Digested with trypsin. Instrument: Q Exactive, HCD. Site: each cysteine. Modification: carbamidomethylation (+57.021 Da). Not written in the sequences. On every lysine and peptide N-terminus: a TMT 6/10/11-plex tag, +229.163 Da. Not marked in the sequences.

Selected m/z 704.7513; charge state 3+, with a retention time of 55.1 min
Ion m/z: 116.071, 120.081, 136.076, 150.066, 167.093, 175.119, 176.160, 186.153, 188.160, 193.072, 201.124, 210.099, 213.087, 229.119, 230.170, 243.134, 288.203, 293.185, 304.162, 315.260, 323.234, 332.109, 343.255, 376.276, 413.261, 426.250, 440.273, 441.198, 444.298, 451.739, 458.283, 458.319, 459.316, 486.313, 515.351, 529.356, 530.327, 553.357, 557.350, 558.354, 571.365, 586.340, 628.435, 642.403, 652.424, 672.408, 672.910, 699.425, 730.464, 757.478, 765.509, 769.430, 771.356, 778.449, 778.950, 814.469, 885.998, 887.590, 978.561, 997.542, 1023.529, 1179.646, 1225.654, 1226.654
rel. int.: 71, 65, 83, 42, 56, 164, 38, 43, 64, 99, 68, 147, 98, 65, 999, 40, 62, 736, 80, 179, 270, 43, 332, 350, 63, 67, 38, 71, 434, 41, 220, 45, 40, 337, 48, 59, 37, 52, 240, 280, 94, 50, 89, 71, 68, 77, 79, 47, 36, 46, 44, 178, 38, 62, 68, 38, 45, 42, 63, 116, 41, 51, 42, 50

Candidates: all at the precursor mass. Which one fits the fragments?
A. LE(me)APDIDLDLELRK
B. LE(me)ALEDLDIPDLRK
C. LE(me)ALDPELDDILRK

A
Tally of matched b and y ions: 13 for A, 6 for B and 6 for C.

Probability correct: 90%
Annotated peaks: 201.12 -> internal-DI-CO, 213.09 -> internal-PD, 229.12 -> internal-DI, 230.17 -> whole tag, 243.13 -> internal-LE, 315.26 -> a1, 323.23 -> y3^2+, 343.26 -> b1, 376.28 -> y1, 441.20 -> internal-PDID, 444.30 -> y5^2+, 458.32 -> a2, 486.31 -> b2, 515.35 -> y2-NH3, 529.36 -> a3, 557.35 -> b3, 558.35 -> y7^2+, 628.44 -> y3-NH3, 672.41 -> y9^2+, 672.91 -> y9^2+ isotope, 757.48 -> y4-NH3, 769.43 -> b5, 778.45 -> y11^2+, 778.95 -> y11^2+ isotope, 887.59 -> y5, 997.54 -> b7, 1225.65 -> b9, 1226.65 -> b9 isotope